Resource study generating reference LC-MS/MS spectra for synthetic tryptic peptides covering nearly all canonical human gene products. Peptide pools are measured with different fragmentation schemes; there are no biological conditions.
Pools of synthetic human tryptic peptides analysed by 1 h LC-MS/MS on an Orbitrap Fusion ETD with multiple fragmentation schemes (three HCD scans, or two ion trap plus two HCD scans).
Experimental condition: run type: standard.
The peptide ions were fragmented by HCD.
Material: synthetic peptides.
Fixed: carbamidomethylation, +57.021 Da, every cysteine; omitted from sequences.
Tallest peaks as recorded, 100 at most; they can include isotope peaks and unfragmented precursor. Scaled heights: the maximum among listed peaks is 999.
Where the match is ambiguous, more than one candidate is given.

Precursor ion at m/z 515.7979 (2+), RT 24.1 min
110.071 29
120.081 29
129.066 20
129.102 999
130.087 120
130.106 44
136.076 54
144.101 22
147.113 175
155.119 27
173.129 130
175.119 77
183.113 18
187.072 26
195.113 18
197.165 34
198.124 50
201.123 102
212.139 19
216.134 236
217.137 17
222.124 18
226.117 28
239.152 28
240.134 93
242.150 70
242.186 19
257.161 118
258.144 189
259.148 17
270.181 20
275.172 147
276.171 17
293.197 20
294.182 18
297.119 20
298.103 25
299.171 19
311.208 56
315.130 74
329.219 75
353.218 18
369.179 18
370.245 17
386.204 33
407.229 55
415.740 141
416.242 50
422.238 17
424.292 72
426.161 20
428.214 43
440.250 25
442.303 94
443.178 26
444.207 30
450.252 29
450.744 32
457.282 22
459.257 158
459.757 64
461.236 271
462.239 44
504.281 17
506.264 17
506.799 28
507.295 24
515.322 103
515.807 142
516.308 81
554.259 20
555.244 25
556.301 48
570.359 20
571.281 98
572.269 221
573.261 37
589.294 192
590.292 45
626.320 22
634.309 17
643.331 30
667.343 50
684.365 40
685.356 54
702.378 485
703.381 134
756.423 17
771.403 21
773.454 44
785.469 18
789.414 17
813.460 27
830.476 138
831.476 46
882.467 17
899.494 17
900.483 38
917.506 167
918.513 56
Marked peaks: 147.113 -> y1 | 275.172 -> y2 | 461.236 -> y4 | 589.294 -> y5 | 702.378 -> y6 | 830.476 -> y7 | 415.740 -> y7^2 | 917.506 -> y8 | 459.257 -> y8^2 | 201.123 -> b2 | 329.219 -> b3 | 442.303 -> b4 | 570.359 -> b5 | 756.423 -> b7 | 129.102 -> y1-H2O | 130.087 -> y1-NH3 | 257.161 -> y2-H2O | 258.144 -> y2-NH3 | 386.204 -> y3-H2O | 444.207 -> y4-NH3 | 571.281 -> y5-H2O | 572.269 -> y5-NH3 | 684.365 -> y6-H2O | 685.356 -> y6-NH3 | 407.229 -> y7-NH3^2 | 899.494 -> y8-H2O | 900.483 -> y8-NH3 | 450.252 -> y8-H2O^2 | 450.744 -> y8-NH3^2 | 183.113 -> b2-H2O | 311.208 -> b3-H2O | 424.292 -> b4-H2O | 173.129 -> a2 | 187.072 -> GE internal | 198.124 -> SK-H2O internal | 216.134 -> SK internal | 242.150 -> LQ internal | 242.186 -> KL internal | 297.119 -> QGE-H2O internal | 299.171 -> LQG internal | 315.130 -> QGE internal | 370.245 -> KLQ internal | 428.214 -> LQGE internal | 130.106 -> y1-H2O M+1 | 217.137 -> SK internal M+1 | 259.148 -> y2-NH3 M+1 | 416.242 -> y7^2 M+1 | 459.757 -> y8^2 M+1 | 462.239 -> y4 M+1 | 703.381 -> y6 M+1 | 831.476 -> y7 M+1 | 918.513 -> y8 M+1
First choice: LSKLQGEQK
P(correct): 0.99
Mods: none
Elemental formula: C44H79N13O15
Mass error: -0.6 ppm
Explained intensity: 78%
Observed mass: 1029.581 Da
Residues the ladder does not order: G6-E7